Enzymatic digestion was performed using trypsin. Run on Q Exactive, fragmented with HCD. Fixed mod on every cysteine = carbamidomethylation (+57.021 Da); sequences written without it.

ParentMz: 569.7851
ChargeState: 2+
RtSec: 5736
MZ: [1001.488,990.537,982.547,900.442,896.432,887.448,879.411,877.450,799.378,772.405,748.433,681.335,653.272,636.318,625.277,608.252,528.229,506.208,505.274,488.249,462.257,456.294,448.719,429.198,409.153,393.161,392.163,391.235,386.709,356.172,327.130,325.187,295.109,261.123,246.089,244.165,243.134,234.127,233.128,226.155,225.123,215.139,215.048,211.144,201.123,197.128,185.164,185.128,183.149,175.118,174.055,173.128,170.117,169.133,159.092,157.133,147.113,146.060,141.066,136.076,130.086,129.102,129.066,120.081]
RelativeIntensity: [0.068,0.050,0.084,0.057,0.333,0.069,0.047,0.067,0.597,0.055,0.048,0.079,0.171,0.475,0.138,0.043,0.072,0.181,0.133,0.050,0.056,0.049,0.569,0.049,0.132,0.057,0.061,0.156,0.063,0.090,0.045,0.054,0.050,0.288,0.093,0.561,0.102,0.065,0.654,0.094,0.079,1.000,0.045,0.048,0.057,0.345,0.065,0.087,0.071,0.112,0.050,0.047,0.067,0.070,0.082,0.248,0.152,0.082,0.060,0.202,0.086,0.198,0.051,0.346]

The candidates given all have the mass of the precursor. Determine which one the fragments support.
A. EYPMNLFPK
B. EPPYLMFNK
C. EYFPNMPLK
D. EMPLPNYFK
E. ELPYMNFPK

Best fit: E
The b and y ion matches total 3 for A, 1 for B, 1 for C, 1 for D and 9 for E.

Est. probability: 0.99
Ions assigned:
- 120.08: immonium F
- 129.10: y1-H2O
- 130.09: y1-NH3
- 136.08: immonium Y
- 147.11: y1
- 183.15: int LP-CO
- 211.14: int LP
- 215.14: a2
- 225.12: b2-H2O
- 226.16: y2-H2O
- 233.13: int PY-CO
- 243.13: b2
- 244.17: y2
- 246.09: int MN
- 261.12: int PY
- 295.11: int YM
- 391.24: y3
- 392.16: int PYM
- 393.16: int MNF
- 409.15: int YMN
- 448.72: y7++
- 488.25: y4-NH3
- 505.27: y4
- 506.21: int PYMN
- 636.32: y5
- 653.27: int PYMNF
- 799.38: y6
- 879.41: y7-NH3
- 896.43: y7